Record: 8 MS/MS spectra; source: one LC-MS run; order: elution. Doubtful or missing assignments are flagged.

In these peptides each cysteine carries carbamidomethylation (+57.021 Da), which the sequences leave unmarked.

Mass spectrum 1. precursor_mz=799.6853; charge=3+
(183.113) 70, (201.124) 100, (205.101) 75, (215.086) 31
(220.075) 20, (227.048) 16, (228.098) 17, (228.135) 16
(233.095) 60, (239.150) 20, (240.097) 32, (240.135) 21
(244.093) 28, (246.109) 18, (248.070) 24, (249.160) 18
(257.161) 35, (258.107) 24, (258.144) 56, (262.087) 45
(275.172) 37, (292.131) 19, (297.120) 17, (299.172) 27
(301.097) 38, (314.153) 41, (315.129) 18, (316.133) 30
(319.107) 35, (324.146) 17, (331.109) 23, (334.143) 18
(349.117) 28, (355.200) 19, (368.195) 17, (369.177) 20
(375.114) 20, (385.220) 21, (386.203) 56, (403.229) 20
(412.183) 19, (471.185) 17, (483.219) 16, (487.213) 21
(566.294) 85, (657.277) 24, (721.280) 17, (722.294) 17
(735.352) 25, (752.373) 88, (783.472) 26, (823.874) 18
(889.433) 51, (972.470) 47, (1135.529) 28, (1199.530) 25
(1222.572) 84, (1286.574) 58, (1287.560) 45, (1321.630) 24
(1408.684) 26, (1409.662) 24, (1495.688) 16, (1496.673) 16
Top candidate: VTMTCSASSSVSYM(+15.99)HWYQQK
ID confidence: 90%
Chemical formula: C102H153N27O34S3
Assigned peaks:
183.113	b2-18
201.124	b2
228.098	internal SAS-18
246.109	internal SAS
257.161	y2-18
258.144	y2-17
275.172	y2
301.097	internal CSA-18
314.153	b3-18
316.133	internal TMT-18
319.107	internal CSA
331.109	internal TCS-18
334.143	internal TMT
349.117	internal TCS
385.220	y3-18
386.203	y3-17
403.229	y3
471.185	internal M(+15.99)HW
487.213	internal HWY
566.294	y4
735.352	y5-17
752.373	y5
823.874	y13^2+
889.433	y6
972.470	y7-64
1135.529	y8-64
1199.530	y8
1222.572	y9-64
1286.574	y9
1321.630	y10-64

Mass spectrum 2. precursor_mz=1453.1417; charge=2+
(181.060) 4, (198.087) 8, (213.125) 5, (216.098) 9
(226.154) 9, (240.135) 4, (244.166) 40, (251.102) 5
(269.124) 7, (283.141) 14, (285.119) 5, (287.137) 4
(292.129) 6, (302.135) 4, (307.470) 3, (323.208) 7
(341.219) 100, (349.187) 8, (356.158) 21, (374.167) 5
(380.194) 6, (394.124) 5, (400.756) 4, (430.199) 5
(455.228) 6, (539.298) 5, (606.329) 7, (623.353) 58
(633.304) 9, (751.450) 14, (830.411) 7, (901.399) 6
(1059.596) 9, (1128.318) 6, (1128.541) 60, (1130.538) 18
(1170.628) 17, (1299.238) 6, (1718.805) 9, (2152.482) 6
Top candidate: ASQSVDYDGDSYM(+15.99)NWYQQKPGQPPK
ID confidence: 90%
Chemical formula: C127H181N33O44S
Assigned peaks:
198.087	internal SQ-18
216.098	internal SQ
226.154	y2-18
244.166	y2
251.102	internal SY
269.124	b3-18
283.141	internal PGQ
287.137	b3
292.129	internal YQ
302.135	internal SVD
323.208	y3-18
341.219	y3
356.158	b4-18
374.167	b4
380.194	internal PGQP
394.124	internal DYD
455.228	b5-18
606.329	y6-17
623.353	y6
751.450	y7
1170.628	y10

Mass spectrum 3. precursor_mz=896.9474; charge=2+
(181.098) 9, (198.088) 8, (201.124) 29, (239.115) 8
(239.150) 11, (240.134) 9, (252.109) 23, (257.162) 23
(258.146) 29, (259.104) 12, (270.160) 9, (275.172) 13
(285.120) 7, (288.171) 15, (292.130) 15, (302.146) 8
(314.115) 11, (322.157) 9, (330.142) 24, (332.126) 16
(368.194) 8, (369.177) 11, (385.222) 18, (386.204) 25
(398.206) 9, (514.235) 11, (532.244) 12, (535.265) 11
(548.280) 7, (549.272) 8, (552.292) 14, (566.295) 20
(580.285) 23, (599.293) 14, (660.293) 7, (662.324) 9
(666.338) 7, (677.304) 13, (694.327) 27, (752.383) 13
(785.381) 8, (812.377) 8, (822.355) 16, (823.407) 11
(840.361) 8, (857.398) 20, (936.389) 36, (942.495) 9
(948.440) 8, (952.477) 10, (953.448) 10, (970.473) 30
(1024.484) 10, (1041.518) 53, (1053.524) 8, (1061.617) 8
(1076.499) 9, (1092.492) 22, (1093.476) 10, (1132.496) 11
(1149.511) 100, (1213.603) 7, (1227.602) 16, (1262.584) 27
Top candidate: ASGNIHNYLAWYQQK
ID confidence: 99%
Chemical formula: C82H117N23O23
Assigned peaks:
198.088	b3-18
257.162	y2-18
258.146	y2-17
259.104	internal SGN
275.172	y2
302.146	a4
330.142	b4
385.222	y3-18
386.204	y3-17
549.272	y4-17
552.292	a6
566.295	y4
580.285	b6
666.338	a7
677.304	b7-17
694.327	b7
752.383	y5
823.407	y6
840.361	b8-17
857.398	b8
952.477	b9-18
953.448	b9-17
970.473	b9
1024.484	b10-17
1041.518	b10
1213.603	y9
1227.602	b11

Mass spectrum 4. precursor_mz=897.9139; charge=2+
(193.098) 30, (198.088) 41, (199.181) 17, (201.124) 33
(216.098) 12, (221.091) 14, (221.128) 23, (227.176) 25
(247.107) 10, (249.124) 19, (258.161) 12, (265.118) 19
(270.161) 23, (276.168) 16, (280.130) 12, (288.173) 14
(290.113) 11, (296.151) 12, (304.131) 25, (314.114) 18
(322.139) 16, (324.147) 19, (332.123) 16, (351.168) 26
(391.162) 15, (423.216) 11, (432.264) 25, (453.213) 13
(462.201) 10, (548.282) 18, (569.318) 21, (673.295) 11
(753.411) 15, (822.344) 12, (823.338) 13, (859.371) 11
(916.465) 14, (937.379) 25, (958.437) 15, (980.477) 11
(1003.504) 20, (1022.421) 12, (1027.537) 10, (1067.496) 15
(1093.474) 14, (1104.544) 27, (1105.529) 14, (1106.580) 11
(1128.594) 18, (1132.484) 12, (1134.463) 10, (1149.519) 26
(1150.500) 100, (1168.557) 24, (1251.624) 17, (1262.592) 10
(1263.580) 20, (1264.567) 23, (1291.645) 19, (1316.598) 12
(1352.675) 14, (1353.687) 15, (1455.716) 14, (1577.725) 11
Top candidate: ASGYTFTSYTM(+15.99)HWVK
ID confidence: 90%
Chemical formula: C83H115N19O24S
Assigned peaks:
198.088	b3-18
216.098	b3
432.264	y3
462.201	b5-18
569.318	y4
753.411	y6-64
980.477	y7
1003.504	y8-64
1067.496	y8
1168.557	y9
1251.624	y10-64
1352.675	y11-64
1353.687	y11-64 iso1

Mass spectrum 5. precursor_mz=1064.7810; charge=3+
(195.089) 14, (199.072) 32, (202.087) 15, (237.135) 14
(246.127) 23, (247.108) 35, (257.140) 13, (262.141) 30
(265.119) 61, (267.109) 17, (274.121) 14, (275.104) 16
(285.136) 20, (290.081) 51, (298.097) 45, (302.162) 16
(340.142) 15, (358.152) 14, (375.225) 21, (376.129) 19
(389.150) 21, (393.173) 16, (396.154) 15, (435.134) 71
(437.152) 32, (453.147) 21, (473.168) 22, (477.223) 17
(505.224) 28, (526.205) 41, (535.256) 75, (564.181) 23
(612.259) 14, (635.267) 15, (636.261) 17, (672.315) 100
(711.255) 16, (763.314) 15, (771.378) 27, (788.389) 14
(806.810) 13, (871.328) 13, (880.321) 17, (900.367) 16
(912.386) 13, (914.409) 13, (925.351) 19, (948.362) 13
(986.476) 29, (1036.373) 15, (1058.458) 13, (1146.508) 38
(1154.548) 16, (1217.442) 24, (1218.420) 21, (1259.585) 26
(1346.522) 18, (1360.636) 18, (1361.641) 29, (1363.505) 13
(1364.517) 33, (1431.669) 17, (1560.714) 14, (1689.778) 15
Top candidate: EYCEFM(+15.99)HGYFHEDATLCSQVHCLDK
ID confidence: 75%
Alternative assignments: EYCEFMHGYFH(+15.99)EDATLCSQVHCLDK (prob. 10%)
The site of the modification is ambiguous.
Assigned peaks (top candidate):
262.141	y2
265.119	a2
275.104	b2-18
358.152	internal HGY
375.225	y3
376.129	internal CSQ
389.150	internal CLD
435.134	b3-18
437.152	internal CEF
453.147	b3
505.224	internal HGYF
535.256	y4
564.181	b4-18
672.315	y5
771.378	y6
986.476	y8
1146.508	y9
1259.585	y10
1360.636	y11
1361.641	y11 iso1
1431.669	y12

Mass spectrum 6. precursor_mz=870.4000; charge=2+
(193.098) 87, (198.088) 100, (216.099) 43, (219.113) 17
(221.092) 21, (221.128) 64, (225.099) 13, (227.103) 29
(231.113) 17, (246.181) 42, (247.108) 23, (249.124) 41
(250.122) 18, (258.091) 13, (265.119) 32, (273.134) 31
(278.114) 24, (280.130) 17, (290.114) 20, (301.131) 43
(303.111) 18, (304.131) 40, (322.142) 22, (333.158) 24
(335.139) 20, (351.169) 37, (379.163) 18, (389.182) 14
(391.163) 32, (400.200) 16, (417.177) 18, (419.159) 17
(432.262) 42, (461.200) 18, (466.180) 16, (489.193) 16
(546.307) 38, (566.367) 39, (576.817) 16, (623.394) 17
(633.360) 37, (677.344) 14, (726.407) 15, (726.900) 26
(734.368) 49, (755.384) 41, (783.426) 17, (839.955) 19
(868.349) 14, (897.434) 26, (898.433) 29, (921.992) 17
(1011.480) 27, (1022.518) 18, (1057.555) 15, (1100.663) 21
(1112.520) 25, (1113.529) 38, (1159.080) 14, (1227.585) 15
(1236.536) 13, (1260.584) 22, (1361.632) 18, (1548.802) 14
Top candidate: ASGYTFTDYGMNWVK
ID confidence: 90%
Chemical formula: C80H110N18O24S
Assigned peaks:
198.088	b3-18
216.099	b3
246.181	y2
303.111	internal GMN
304.131	internal GYT-18
322.142	internal GYT
351.169	a4
379.163	b4
400.200	internal NWV
432.262	y3
466.180	internal YGMN
489.193	internal GMNW
546.307	y4
677.344	y5
734.368	y6
897.434	y7
898.433	y7 iso1
1260.584	y10
1361.632	y11

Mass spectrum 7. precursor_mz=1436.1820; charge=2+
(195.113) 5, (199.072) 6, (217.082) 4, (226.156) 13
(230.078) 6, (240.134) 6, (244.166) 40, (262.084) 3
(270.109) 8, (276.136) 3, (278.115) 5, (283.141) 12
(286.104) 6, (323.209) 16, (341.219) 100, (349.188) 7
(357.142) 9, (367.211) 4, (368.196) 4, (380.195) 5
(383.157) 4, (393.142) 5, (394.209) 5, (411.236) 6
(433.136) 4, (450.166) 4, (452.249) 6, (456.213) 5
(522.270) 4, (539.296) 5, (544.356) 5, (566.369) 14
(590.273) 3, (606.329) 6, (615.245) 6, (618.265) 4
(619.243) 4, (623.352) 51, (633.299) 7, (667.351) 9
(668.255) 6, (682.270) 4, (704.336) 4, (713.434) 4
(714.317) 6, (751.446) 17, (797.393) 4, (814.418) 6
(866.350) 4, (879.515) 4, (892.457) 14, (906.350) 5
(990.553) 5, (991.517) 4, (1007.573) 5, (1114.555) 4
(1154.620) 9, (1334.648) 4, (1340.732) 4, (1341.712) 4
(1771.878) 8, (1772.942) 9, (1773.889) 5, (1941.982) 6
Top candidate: ASESVDNYGISFM(+15.99)NWFQQKPGQPPK
ID confidence: 90%
Chemical formula: C129H187N33O40S
Assigned peaks:
195.113	internal PP
199.072	internal SE-18
217.082	internal SE
226.156	y2-18
230.078	internal DN
244.166	y2
262.084	internal M(+15.99)N
270.109	b3-18
276.136	internal FQ
278.115	internal NY
283.141	internal PGQ
323.209	y3-18
341.219	y3
357.142	b4-18
380.195	internal PGQP
393.142	internal DNY
411.236	internal QKPG
450.166	internal DNYG
452.249	y4-17
456.213	b5-18
590.273	internal WFQQ
606.329	y6-17
623.352	y6
751.446	y7
866.350	b8
879.515	y8
906.350	b9-17
990.553	y9-17
1007.573	y9
1154.620	y10
1340.732	y11

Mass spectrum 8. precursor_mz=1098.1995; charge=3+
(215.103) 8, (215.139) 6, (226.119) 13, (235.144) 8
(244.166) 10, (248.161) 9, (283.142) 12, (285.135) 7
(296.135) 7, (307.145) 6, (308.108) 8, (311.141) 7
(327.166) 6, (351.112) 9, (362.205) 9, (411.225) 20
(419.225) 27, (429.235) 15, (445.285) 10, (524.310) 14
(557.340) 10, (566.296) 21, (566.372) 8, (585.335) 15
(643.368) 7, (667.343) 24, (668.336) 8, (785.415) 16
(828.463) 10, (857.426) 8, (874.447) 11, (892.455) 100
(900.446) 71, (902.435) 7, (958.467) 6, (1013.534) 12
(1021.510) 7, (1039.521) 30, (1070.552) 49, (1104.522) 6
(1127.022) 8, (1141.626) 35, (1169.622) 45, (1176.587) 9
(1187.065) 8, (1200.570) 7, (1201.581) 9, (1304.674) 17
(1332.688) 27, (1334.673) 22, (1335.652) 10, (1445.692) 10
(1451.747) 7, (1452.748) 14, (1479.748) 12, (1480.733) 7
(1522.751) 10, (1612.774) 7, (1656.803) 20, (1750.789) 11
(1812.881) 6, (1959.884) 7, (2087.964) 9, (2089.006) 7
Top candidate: ISRVEAEDLGVYYCFQASHFPRTFGGGTK
ID confidence: 99%
Chemical formula: C148H218N40O44S
Assigned peaks:
248.161	y2
296.135	internal ASH
362.205	y4
419.225	y5
557.340	a5
566.296	y6
585.335	b5
667.343	y7
785.415	b7
900.446	b8
1013.534	b9
1070.552	b10
1104.522	b19-18^2+
1141.626	a11
1169.622	b11
1187.065	b20^2+
1332.688	b12
2089.006	b18

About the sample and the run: Digestion of the proteins employed trypsin. Instrument used: Q Exactive. Fragmentation used: HCD.